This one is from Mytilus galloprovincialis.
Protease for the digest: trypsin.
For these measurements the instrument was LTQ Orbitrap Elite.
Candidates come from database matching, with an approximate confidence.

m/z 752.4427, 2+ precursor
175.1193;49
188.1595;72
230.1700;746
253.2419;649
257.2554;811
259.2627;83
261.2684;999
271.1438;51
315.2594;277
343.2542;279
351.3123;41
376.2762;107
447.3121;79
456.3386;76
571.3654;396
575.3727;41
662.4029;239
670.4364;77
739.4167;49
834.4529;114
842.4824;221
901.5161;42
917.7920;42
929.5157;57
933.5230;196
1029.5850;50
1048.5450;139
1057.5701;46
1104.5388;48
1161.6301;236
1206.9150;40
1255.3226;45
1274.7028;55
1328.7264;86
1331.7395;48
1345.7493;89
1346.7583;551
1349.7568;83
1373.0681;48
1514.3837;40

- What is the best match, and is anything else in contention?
  [TMT6plex]-IIDVGDSQAK[TMT6plex]
Reliability: 99%
Could also be: nothing close

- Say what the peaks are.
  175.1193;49 unknown
188.1595;72 unknown
230.1700;746 whole tag
253.2419;649 unknown
257.2554;811 unknown
259.2627;83 unknown
261.2684;999 unknown
271.1438;51 unknown
315.2594;277 a1
343.2542;279 b1
351.3123;41 unknown
376.2762;107 y1
447.3121;79 y2
456.3386;76 b2
571.3654;396 b3
575.3727;41 y3
662.4029;239 y4
670.4364;77 b4
739.4167;49 unknown
834.4529;114 y6
842.4824;221 b6
901.5161;42 a7
917.7920;42 unknown
929.5157;57 b7
933.5230;196 y7
1029.5850;50 a8
1048.5450;139 y8
1057.5701;46 b8
1104.5388;48 unknown
1161.6301;236 y9
1206.9150;40 unknown
1255.3226;45 unknown
1274.7028;55 unknown
1328.7264;86 unknown
1331.7395;48 unknown
1345.7493;89 unknown
1346.7583;551 unknown
1349.7568;83 unknown
1373.0681;48 unknown
1514.3837;40 unknown

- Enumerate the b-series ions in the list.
  b1, b2, b3, b4, b6, b7 and b8.

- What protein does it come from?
  Lethal(2) giant larvae protein (MGAL_10B072131, A0A8B6C4P6), residues 122 to 131.

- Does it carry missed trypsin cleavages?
  Missed sites: 0.